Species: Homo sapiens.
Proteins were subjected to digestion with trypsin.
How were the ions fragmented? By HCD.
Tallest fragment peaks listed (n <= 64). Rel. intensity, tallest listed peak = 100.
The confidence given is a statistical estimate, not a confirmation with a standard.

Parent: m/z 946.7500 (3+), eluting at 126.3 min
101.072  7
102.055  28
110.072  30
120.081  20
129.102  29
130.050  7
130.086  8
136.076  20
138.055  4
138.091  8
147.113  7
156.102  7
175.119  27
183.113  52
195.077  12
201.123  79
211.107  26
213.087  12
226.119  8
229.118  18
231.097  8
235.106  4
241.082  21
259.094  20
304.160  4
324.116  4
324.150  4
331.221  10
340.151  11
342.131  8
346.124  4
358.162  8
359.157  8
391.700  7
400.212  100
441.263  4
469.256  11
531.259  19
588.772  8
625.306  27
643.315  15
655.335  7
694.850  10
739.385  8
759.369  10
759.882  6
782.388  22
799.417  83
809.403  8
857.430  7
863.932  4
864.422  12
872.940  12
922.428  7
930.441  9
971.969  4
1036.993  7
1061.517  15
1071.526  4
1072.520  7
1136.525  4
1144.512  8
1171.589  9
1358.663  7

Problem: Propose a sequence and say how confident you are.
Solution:
  EVEETDEM[Oxidation]DQVELVDFDPNQERR, probability 0.99

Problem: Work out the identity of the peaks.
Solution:
  175.119 y1+
  331.221 y2+
  799.417 y6+
  400.212 y6++
  1061.517 y8+
  531.259 y8++
  588.772 y9++
  694.850 y11++
  759.369 y12++
  872.940 y14++
  930.441 y15++
  229.118 b2+
  358.162 b3+
  782.388 y6-NH3+
  391.700 y6-NH3++
  863.932 y14-H2O++
  864.422 y14-NH3++
  211.107 b2-H2O+
  340.151 b3-H2O+
  102.055 a1+
  201.123 a2+
  213.087 int. DP
  231.097 int. ET
  241.082 int. EE-H2O
  259.094 int. EE
  346.124 int. ETD
  625.306 int. PNQER
  101.072 imm. Q
  120.081 imm. F

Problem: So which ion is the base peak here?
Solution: What appears at m/z 400.212 is y6++, namely the last 6 residues (PNQERR), charge 2+.

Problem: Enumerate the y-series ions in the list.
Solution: y1, y2, y6, y8, y9, y11, y12, y14 and y15.

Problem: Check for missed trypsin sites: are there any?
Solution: missed=1; after R22.

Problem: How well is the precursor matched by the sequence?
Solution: The m/z should be 946.7505 in theory, so the error is -0.6 ppm.